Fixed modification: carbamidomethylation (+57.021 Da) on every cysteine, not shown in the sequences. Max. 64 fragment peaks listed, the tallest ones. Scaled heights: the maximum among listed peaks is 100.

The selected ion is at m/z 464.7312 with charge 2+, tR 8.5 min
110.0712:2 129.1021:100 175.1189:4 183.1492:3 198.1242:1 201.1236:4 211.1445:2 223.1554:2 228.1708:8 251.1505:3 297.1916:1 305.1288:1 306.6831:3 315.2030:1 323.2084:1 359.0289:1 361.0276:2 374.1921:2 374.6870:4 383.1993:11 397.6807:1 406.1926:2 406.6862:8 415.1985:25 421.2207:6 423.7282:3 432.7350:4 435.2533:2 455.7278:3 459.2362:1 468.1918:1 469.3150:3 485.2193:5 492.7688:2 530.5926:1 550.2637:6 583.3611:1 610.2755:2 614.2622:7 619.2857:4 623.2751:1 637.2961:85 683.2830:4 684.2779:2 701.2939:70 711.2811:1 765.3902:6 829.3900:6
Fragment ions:
* 175.1189 = y(1)
* 211.1445 = b(2)-NH3
* 228.1708 = b(2)
* 297.1916 = b(3)-H2O
* 305.1288 = y(2)-NH3
* 315.2030 = b(3)
* 383.1993 = y(6)-CH4SO++
* 406.1926 = y(6)-H2O++
* 406.6862 = y(6)-NH3++
* 415.1985 = y(6)++
* 421.2207 = y(3)-CH4SO
* 432.7350 = p-CH4SO++
* 455.7278 = p-H2O++
* 468.1918 = y(3)-NH3
* 485.2193 = y(3)
* 550.2637 = y(4)-CH4SO
* 614.2622 = y(4)
* 637.2961 = y(5)-CH4SO
* 683.2830 = y(5)-H2O
* 701.2939 = y(5)
* 765.3902 = y(6)-CH4SO
* 829.3900 = y(6)
Plausible peptides:
1. VKSEYM[Oxidation]R 99%
Chemical formula: C39H65N11O13S
Theoretical neutral mass: 927.4484 Da
Mass error: -0.6 ppm
Backbone bonds with an ion: 5 of 6
Observed mass: 927.448 Da
Residues the ladder does not order: Y5-M6

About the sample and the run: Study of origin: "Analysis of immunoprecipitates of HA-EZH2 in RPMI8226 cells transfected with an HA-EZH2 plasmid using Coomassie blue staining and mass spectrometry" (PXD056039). In terms of species, the sample is from Homo sapiens. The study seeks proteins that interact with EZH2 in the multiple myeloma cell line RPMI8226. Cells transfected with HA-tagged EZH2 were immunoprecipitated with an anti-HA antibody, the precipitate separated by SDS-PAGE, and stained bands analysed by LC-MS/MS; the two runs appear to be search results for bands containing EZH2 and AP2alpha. Recorded for this sample: strain: RPMI8226; material: myeloma cell line immunoprecipitate; genotype: transfected with HA-EZH2 plasmid; treatment: anti-HA immunoprecipitation (bait HA-EZH2); extract: anti-HA immunoprecipitate, SDS-PAGE gel band, trypsin digest. Proteins were digested with trypsin. MS2 spectra: HCD, acquired on LTQ Orbitrap.